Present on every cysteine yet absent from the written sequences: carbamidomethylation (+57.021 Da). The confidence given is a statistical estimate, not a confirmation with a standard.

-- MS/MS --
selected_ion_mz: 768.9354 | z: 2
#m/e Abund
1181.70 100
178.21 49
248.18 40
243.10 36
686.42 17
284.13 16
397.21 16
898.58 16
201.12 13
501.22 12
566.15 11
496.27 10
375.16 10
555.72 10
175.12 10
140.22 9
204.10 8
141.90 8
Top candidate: [Acetyl]-AELPADIVLITSPR
Conf.: 90%
Lower-ranked matches: none
PTMs: acetylation on the N-terminus; Matched intensity: 54%; Bonds covered: 5 of 13; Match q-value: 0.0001; Source protein: Centrosomin isoform X2 (LOC113501081, A0A7E5WB05); Protein's organism: Trichoplusia ni; Precursor neutral mass: 1535.856 Da; Order not shown by the fragments: A1-E2, P4-D6, I7-V8, L9-P13
Labelled peaks:
* 175.12 = y1
* 686.42 = y6
* 898.58 = y8
* 1181.70 = y11
* 243.10 = b2
* 284.13 = int. PAD
* 397.21 = int. LPAD

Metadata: The study covers Spodoptera frugiperda and Trichoplusia ni. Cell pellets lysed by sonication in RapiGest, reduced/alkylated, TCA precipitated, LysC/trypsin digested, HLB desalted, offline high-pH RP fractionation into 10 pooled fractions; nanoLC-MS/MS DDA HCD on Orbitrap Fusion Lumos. Sample details: strain: High Five; material: cells; extract: tryptic peptides, high pH reversed-phase prefractionated; method: MaxQuant Andromeda peak list, HCD FTMS. Proteins were digested with trypsin. Processing: isotope clusters collapsed and converted to charge 1; other peaks left as measured.